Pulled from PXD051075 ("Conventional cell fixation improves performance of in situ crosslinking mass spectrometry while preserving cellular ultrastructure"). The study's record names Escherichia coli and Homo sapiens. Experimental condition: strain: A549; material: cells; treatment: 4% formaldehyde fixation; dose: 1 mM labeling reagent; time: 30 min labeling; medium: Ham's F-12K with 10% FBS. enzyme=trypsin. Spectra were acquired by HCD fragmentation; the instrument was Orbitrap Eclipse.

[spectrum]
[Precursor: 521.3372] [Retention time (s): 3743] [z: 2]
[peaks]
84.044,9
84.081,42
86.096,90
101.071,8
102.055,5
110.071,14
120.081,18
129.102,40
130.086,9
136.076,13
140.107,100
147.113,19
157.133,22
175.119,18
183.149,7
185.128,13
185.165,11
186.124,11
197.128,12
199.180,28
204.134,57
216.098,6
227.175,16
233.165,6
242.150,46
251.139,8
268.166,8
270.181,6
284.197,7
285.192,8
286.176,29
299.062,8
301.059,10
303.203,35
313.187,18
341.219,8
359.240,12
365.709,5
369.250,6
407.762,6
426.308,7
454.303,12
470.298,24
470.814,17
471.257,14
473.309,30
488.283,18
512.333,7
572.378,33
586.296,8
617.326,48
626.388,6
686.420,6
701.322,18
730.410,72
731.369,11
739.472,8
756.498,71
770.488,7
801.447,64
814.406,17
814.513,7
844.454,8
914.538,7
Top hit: TK(prop)K(prop)VGIVGK (90%)
Calculated mass: 1040.6594 Da; Precursor error: +0.4 ppm; Cleavages seen: 8 of 8; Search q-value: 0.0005; Protein match: Large ribosomal subunit protein eL43 (RPL37A, P61513); Residues: 5-13; Protein's organism: Homo sapiens; Observed mass: 1040.660 Da
Peak labels: {"86.10": "Imm-L/I", "756.50": "y7", "204.13": "y2", "84.08": "Imm-K-NH3", "129.10": "y1-H2O", "303.20": "y3", "572.38": "y6", "473.31": "y5", "286.18": "b2", "470.30": "b3", "147.11": "y1", "470.81": "y8++", "454.30": "int. K(prop)VGI", "186.12": "y2-H2O", "130.09": "y1-NH3", "285.19": "y3-H2O", "341.22": "int. K(prop)VG", "739.47": "b6", "268.17": "b2-H2O", "512.33": "precursor-H2O++", "369.25": "int. VGIV", "626.39": "b5", "270.18": "int. VGI"}